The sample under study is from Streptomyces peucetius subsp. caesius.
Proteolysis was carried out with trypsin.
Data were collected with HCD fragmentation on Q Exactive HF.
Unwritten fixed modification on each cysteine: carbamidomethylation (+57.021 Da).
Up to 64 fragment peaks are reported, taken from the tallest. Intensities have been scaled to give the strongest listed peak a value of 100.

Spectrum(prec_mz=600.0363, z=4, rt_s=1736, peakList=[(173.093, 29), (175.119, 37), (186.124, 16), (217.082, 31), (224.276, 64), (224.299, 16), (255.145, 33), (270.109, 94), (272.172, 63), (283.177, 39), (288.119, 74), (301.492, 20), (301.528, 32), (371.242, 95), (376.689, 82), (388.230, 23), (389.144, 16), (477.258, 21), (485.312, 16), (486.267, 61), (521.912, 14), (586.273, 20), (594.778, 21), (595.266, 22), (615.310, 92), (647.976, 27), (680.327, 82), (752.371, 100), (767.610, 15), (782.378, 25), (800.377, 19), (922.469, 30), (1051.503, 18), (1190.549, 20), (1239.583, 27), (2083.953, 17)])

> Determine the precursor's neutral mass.
It comes to 2396.116 Da, via (m/z − 1.00728) × 4.

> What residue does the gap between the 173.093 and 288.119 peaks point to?
Here the gap is 115.026, a match for aspartate (D) with its residue mass of 115.027.

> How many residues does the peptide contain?
The peptide has 22 residues.

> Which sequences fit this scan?
ATDAPGKGHHWGMEAVHEDVPR
P(correct): 0.99
Other contenders: none found

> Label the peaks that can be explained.
y(1) at 175.119 | y(2) at 272.172 | y(3) at 371.242 | y(3)^2 at 186.124 | y(4) at 486.267 | y(5) at 615.310 | y(6) at 752.371 | y(6)^2 at 376.689 | y(8) at 922.469 | y(11) at 1239.583 | y(15)^3 at 586.273 | y(17)^3 at 647.976 | y(18)^3 at 680.327 | b(2) at 173.093 | b(3) at 288.119 | y(2)-NH3 at 255.145 | b(3)-H2O at 270.109 | internal TD at 217.082 | internal PGK at 283.177 | internal PGKGH at 477.258

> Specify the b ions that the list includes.
b2 and b3.

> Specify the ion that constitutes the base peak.
m/z 752.371 is labelled y(6), which refers to the last 6 residues (HEDVPR), charge 1+.

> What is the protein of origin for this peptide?
GuaB3 family IMP dehydrogenase-related protein (OGH68_21810, A0ABY6ID05), residues 291 to 312.